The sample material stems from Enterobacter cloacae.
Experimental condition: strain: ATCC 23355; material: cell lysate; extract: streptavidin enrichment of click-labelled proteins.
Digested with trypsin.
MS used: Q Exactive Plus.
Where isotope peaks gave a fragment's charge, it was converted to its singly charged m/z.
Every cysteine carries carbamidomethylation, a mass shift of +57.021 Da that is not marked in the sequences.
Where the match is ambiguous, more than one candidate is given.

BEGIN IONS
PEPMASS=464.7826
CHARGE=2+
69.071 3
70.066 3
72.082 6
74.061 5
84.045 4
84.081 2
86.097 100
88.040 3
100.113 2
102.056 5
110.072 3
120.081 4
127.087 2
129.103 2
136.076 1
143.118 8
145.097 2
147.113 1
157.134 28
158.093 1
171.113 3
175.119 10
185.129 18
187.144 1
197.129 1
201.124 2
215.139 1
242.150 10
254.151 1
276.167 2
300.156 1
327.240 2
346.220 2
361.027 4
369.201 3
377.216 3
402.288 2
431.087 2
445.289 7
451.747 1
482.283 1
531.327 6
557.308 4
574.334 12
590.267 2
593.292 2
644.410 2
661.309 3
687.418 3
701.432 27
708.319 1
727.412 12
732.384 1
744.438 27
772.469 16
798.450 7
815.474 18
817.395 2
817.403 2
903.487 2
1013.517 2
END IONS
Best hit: IAGLEVK[+43.0058]R (fairly high, 90%)
PTMs: carbamylation on K7 | Elemental formula: C40H73N13O12 | Calculated mass: 927.5502 Da | Mass error: +0.5 ppm | Bond coverage: 7 of 7 | Observed mass: 927.551 Da
Annotated peaks: imm V (72.08) | imm E-H2O (84.05) | imm L/I (86.10) | imm E (102.06) | int. GL-CO (143.12) | a(2) (157.13) | y(1)-NH3 (158.09) | int. GL (171.11) | y(1) (175.12) | b(2) (185.13) | b(3) (242.15) | int. GLE (300.16) | y(2) (346.22) | y(3) (445.29) | y(4)-NH3 (557.31) | y(4) (574.33) | y(5) (687.42) | y(6)-NH3 (727.41) | y(6) (744.44) | y(7)-NH3 (798.45) | y(7) (815.47)